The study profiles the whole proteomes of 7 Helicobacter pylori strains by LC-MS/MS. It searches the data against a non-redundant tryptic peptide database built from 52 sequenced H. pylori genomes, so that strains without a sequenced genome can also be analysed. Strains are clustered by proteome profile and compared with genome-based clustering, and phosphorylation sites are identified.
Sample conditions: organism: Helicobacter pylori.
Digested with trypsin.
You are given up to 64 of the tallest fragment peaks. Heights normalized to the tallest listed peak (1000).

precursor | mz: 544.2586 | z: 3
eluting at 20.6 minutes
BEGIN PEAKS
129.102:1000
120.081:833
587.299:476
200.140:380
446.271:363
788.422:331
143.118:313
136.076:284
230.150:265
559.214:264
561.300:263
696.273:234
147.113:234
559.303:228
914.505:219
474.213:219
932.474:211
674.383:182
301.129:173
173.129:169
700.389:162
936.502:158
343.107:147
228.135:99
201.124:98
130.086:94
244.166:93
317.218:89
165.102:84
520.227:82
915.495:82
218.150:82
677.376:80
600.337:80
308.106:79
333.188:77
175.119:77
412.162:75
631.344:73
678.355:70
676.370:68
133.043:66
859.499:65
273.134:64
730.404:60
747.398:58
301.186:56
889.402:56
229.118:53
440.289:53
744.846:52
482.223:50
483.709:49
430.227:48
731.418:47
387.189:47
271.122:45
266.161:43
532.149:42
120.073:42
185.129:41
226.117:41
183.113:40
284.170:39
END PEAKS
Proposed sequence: HYEEHFNLDLASR (confidence 99%)
Theoretical neutral mass: 1629.7536 Da; Error: +0.2 ppm; Backbone bonds with an ion: 9 of 12; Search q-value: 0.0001; Order not fixed by the main ion series: H1-Y2, A11-S12
Assignments: 120.081 (imm. F) | 446.271 (y4) | 788.422 (y7) | 136.076 (imm. Y) | 559.214 (b4) | 561.300 (y5) | 696.273 (b5) | 674.383 (y6) | 301.129 (b2) | 333.188 (y3) | 175.119 (y1) | 412.162 (b3-H2O) | 273.134 (a2) | 387.189 (internal DLAS)